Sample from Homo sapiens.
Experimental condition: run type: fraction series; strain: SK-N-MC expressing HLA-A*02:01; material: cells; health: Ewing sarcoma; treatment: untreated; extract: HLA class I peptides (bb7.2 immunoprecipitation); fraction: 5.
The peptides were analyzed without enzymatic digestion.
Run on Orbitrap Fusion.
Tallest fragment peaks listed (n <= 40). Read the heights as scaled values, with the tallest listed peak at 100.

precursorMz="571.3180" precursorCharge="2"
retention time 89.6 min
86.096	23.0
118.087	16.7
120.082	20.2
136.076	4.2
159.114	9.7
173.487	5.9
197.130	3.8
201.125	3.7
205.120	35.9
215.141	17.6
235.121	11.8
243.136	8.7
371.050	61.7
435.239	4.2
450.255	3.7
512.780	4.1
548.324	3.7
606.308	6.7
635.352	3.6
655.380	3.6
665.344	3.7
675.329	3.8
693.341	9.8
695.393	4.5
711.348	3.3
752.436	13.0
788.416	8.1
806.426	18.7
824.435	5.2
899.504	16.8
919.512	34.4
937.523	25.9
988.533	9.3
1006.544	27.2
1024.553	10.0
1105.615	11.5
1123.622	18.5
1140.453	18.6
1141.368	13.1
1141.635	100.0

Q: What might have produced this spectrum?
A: ELFPHSLLSV
Est. probability: 99%
Other candidates: none found

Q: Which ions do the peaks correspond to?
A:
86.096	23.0 imm. L/I
118.087	16.7 y1
120.082	20.2 imm. F
136.076	4.2 n/a
159.114	9.7 n/a
173.487	5.9 n/a
197.130	3.8 n/a
201.125	3.7 internal SL
205.120	35.9 y2
215.141	17.6 a2
235.121	11.8 internal PH
243.136	8.7 b2
371.050	61.7 n/a
435.239	4.2 internal PHSL
450.255	3.7 y8++
512.780	4.1 b9++
548.324	3.7 internal PHSLL
606.308	6.7 b5-H2O
635.352	3.6 internal PHSLLS
655.380	3.6 y6
665.344	3.7 n/a
675.329	3.8 n/a
693.341	9.8 b6-H2O
695.393	4.5 n/a
711.348	3.3 b6
752.436	13.0 y7
788.416	8.1 n/a
806.426	18.7 b7-H2O
824.435	5.2 b7
899.504	16.8 y8
919.512	34.4 b8-H2O
937.523	25.9 b8
988.533	9.3 n/a
1006.544	27.2 b9-H2O
1024.553	10.0 b9
1105.615	11.5 n/a
1123.622	18.5 n/a
1140.453	18.6 n/a
1141.368	13.1 n/a
1141.635	100.0 prec

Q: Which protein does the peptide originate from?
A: DNA-directed RNA polymerase I subunit RPA2 (POLR1B, Q9H9Y6), residues 660 to 669.

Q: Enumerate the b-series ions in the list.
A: b2, b6, b7, b8 and b9.

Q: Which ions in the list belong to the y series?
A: y1, y2, y6, y7 and y8.

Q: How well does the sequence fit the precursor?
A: Theory gives m/z 571.3162; the error is then +3.1 ppm.